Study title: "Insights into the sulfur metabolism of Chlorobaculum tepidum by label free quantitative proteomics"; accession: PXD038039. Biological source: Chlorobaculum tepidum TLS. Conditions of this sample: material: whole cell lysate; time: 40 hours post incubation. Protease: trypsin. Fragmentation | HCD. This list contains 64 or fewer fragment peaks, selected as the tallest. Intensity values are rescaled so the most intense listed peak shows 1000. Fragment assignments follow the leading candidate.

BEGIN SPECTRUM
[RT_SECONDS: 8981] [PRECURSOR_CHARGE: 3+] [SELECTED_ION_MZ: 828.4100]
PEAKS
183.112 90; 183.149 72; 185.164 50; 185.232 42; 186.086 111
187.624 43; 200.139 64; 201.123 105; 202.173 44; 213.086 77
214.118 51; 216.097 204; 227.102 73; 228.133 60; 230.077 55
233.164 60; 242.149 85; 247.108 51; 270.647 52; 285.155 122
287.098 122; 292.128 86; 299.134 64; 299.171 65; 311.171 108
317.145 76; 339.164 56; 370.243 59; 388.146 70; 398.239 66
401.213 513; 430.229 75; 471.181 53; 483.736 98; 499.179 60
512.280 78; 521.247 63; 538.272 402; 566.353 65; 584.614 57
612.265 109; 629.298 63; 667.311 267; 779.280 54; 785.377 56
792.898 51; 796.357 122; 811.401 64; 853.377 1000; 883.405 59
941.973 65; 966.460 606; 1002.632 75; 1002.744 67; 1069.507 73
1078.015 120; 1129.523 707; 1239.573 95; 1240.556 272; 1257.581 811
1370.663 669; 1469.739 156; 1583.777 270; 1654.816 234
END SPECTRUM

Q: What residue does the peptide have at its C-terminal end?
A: R (arginine).

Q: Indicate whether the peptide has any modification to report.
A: No, none.

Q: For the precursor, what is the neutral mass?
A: That works out to 2482.208 Da: (m/z − 1.00728) × 3.

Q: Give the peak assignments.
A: 853.377 = y7 | 1257.581 = y10 | 1129.523 = y9 | 1370.663 = y11 | 966.460 = y8 | 401.213 = y3 | 538.272 = y4 | 1240.556 = y10-NH3 | 1583.777 = y13 | 667.311 = y5 | 1654.816 = y14 | 216.097 = int. SQ | 1469.739 = y12 | 796.357 = y6 | 287.098 = int. GDN | 285.155 = int. ANV | 1078.015 = y19 2+ | 186.086 = int. AN | 311.171 = b3-H2O | 201.123 = b2 | 483.736 = y8 2+ | 1239.573 = y10-H2O | 183.112 = b2-H2O | 292.128 = int. QY | 242.149 = int. IQ | 317.145 = int. SQT | 430.229 = b4 | 1069.507 = y19-NH3 2+ | 227.102 = int. PE | 388.146 = int. TGDN | 398.239 = int. LANV | 299.171 = int. NLA | 200.139 = int. NL-CO | 299.134 = int. SQT-H2O | 521.247 = y4-NH3 | 629.298 = y10 2+ | 228.133 = int. NL | 883.405 = b9-NH3 | 230.077 = int. DN | 214.118 = int. NV

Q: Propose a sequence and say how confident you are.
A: LSQTGDNLANVIQYLGEEHPER [near certain]

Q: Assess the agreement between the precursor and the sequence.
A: Theoretical m/z = 828.4102, thus error = -0.3 ppm.